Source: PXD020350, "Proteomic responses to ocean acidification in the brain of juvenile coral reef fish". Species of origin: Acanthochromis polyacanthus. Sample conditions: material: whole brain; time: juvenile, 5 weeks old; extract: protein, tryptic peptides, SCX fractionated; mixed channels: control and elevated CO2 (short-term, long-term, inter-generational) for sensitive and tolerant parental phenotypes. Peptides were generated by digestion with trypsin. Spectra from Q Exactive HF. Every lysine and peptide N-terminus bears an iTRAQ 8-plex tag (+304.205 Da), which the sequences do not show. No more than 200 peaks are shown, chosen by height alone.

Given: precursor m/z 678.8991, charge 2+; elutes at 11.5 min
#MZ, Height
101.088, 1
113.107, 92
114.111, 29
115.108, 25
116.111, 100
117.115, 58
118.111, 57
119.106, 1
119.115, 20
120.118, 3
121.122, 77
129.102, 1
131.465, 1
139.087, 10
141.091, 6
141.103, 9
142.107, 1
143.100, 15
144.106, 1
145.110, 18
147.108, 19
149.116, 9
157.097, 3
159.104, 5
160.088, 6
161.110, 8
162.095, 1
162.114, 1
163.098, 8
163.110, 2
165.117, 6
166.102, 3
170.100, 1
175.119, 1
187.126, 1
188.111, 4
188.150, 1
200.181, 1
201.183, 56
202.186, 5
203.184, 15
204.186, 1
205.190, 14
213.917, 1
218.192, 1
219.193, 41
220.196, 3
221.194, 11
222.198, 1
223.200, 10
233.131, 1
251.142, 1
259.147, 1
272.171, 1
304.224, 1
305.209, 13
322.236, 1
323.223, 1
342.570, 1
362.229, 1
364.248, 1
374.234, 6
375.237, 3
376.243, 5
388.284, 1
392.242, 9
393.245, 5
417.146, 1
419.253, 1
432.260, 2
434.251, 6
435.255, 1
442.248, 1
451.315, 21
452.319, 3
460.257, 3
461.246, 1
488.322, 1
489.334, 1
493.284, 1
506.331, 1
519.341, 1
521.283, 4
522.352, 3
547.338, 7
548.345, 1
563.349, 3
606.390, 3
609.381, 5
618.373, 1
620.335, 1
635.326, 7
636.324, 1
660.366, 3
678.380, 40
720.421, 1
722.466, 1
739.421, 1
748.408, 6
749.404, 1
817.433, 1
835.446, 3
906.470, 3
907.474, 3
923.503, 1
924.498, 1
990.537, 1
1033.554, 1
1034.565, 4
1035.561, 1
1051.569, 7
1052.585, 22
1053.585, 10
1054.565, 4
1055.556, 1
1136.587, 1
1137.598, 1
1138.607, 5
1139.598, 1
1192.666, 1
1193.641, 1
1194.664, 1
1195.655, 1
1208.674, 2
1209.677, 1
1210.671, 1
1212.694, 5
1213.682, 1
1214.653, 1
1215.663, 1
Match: SENLSAK (confidence 0.90)
Mods: only the fixed ones | Elemental formula: C44[13C]14H101N15[15N]2O19 | Calculated monoisotopic mass: 1355.7870 Da | Error: -2.5 ppm | Explained intensity: 53% | Bonds covered: 6 of 6 | Organism: Acanthochromis polyacanthus | Order not fixed by the main ion series: none
Fragment ions: 113.11: tag reporter | 114.11: tag reporter | 115.11: tag reporter | 116.11: tag reporter | 117.12: tag reporter | 118.11: tag reporter | 119.11: tag reporter | 119.12: tag reporter | 120.12: tag reporter | 121.12: tag reporter | 305.21: intact tag | 364.25: a1 | 392.24: b1 | 393.25: b1+i | 451.32: y1 | 452.32: y1+i | 493.28: a2 | 521.28: b2 | 522.35: y2 | 609.38: y3 | 635.33: b3 | 636.32: b3+i | 722.47: y4 | 748.41: b4 | 749.40: b4+i | 817.43: b5-H2O | 835.45: b5 | 906.47: b6 | 907.47: b6+i